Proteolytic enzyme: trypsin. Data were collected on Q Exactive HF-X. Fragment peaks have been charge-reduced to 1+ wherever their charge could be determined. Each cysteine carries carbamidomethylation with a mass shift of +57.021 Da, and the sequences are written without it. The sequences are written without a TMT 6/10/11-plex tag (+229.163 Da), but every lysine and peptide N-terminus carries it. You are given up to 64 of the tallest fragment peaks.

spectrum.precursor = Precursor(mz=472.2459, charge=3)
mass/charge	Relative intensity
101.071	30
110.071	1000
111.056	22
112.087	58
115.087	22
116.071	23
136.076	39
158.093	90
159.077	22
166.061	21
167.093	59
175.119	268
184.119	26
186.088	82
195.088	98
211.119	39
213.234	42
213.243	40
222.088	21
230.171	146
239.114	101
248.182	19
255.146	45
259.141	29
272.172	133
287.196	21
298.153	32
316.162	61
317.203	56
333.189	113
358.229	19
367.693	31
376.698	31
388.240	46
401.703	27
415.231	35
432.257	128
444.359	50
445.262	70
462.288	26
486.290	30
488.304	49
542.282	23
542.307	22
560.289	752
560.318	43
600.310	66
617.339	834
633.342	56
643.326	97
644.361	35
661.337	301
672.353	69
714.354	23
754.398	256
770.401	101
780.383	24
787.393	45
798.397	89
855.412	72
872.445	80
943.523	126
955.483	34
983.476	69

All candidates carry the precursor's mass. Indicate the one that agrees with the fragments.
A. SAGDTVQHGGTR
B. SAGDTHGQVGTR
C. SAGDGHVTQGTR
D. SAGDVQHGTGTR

SAGDTHGQVGTR, listed as B.

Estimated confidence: 99%
Assignments: {"101.071": "immonium Q", "110.071": "immonium H", "112.087": "immonium R-NH3", "158.093": "y1-NH3", "159.077": "internal GT", "167.093": "internal HG-CO", "175.119": "y1", "186.088": "internal GQ", "195.088": "internal HG", "211.119": "internal TH-CO", "230.171": "whole tag", "239.114": "internal TH", "259.141": "y2-NH3", "316.162": "y3-NH3", "317.203": "b1", "333.189": "y3", "388.240": "b2", "415.231": "y4-NH3", "432.257": "y4", "445.262": "b3", "542.282": "b4-H2O", "542.307": "y5-H2O", "560.289": "b4", "560.318": "y5", "600.310": "y6-NH3", "617.339": "y6", "633.342": "a5", "643.326": "b5-H2O", "661.337": "b5", "754.398": "y7", "770.401": "a6", "780.383": "b6-H2O", "798.397": "b6", "855.412": "b7", "955.483": "a8", "983.476": "b8"}